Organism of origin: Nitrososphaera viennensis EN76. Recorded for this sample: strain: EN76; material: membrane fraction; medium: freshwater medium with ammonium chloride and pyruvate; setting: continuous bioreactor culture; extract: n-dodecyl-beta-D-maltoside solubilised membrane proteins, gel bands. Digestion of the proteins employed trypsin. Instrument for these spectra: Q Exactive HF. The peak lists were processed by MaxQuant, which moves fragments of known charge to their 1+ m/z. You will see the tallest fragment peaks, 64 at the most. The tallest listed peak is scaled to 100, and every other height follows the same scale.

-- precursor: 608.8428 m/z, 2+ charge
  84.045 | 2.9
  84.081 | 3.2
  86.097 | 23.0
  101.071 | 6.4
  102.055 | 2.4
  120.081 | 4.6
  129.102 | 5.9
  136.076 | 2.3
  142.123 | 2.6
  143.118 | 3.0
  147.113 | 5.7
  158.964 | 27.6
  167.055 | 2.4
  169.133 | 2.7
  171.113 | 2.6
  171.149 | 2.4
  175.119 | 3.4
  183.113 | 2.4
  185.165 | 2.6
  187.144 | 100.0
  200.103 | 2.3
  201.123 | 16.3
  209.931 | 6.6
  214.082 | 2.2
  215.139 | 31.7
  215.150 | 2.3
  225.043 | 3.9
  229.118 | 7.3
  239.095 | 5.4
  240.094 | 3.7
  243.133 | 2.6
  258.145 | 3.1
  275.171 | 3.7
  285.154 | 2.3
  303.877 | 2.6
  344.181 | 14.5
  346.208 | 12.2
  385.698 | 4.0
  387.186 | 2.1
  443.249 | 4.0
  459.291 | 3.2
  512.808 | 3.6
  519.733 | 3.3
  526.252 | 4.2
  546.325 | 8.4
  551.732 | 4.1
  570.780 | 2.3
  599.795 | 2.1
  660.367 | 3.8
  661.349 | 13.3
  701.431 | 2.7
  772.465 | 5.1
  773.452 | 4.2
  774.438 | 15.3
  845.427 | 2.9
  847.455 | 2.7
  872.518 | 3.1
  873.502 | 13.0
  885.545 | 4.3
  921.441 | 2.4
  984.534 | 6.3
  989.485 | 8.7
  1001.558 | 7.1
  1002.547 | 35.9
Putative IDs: {"TLPKGYRPER": "very likely"}
Chemical formula: C54H89N17O15
Share of listed intensity explained: 43%
Bond coverage: 3 of 9
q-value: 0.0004
From protein: DZANK-type domain-containing protein (NVIE_026840, A0A060HU65)
Position in protein: 2-11
Measured neutral mass: 1215.671 Da
Residues whose order the peaks leave open: T1-L2, P3-Y6, R7-E9
Fragment assignments:
  84.045 | 2.9 "immonium E-18"
  84.081 | 3.2 "immonium K-17"
  86.097 | 23.0 "immonium L/I"
  101.071 | 6.4 "n/a"
  102.055 | 2.4 "immonium E"
  120.081 | 4.6 "n/a"
  129.102 | 5.9 "n/a"
  136.076 | 2.3 "immonium Y"
  142.123 | 2.6 "n/a"
  143.118 | 3.0 "n/a"
  147.113 | 5.7 "n/a"
  158.964 | 27.6 "n/a"
  167.055 | 2.4 "n/a"
  169.133 | 2.7 "n/a"
  171.113 | 2.6 "n/a"
  171.149 | 2.4 "n/a"
  175.119 | 3.4 "y1"
  183.113 | 2.4 "n/a"
  185.165 | 2.6 "n/a"
  187.144 | 100.0 "a2"
  200.103 | 2.3 "n/a"
  201.123 | 16.3 "n/a"
  209.931 | 6.6 "n/a"
  214.082 | 2.2 "n/a"
  215.139 | 31.7 "b2"
  215.150 | 2.3 "n/a"
  225.043 | 3.9 "n/a"
  229.118 | 7.3 "n/a"
  239.095 | 5.4 "n/a"
  240.094 | 3.7 "n/a"
  243.133 | 2.6 "n/a"
  258.145 | 3.1 "n/a"
  275.171 | 3.7 "n/a"
  285.154 | 2.3 "n/a"
  303.877 | 2.6 "n/a"
  344.181 | 14.5 "n/a"
  346.208 | 12.2 "n/a"
  385.698 | 4.0 "n/a"
  387.186 | 2.1 "n/a"
  443.249 | 4.0 "n/a"
  459.291 | 3.2 "n/a"
  512.808 | 3.6 "n/a"
  519.733 | 3.3 "n/a"
  526.252 | 4.2 "n/a"
  546.325 | 8.4 "n/a"
  551.732 | 4.1 "n/a"
  570.780 | 2.3 "n/a"
  599.795 | 2.1 "n/a"
  660.367 | 3.8 "b6"
  661.349 | 13.3 "n/a"
  701.431 | 2.7 "n/a"
  772.465 | 5.1 "n/a"
  773.452 | 4.2 "n/a"
  774.438 | 15.3 "n/a"
  845.427 | 2.9 "n/a"
  847.455 | 2.7 "n/a"
  872.518 | 3.1 "n/a"
  873.502 | 13.0 "n/a"
  885.545 | 4.3 "n/a"
  921.441 | 2.4 "n/a"
  984.534 | 6.3 "y8-18"
  989.485 | 8.7 "n/a"
  1001.558 | 7.1 "n/a"
  1002.547 | 35.9 "y8"